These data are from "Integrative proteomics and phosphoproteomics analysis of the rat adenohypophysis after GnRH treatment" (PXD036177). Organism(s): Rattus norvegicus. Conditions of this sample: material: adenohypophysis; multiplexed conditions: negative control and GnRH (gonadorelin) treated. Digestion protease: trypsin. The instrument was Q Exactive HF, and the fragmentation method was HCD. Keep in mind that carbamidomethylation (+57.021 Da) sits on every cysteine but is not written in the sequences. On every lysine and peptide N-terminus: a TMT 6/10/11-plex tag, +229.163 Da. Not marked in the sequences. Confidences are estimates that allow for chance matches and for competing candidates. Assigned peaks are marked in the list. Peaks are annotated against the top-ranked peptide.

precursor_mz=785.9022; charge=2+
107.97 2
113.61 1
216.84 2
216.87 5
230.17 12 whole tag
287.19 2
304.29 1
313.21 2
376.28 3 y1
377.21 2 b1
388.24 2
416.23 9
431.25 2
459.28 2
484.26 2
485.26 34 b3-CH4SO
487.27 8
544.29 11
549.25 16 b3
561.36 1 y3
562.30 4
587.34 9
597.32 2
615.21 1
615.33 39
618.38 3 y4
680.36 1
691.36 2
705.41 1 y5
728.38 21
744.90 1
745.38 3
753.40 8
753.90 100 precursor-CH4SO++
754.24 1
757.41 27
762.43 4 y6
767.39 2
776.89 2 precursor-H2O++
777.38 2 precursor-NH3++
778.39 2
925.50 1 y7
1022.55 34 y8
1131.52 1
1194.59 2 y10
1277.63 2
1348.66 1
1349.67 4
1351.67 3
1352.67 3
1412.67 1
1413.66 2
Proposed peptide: M(ox)GDPYGSGGQK
Match confidence: 99%
Modified residues: oxidation on M1
Chemical formula: C61[13C]8H109N15[15N]2O22S
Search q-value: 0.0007
Protein's organism: Rattus norvegicus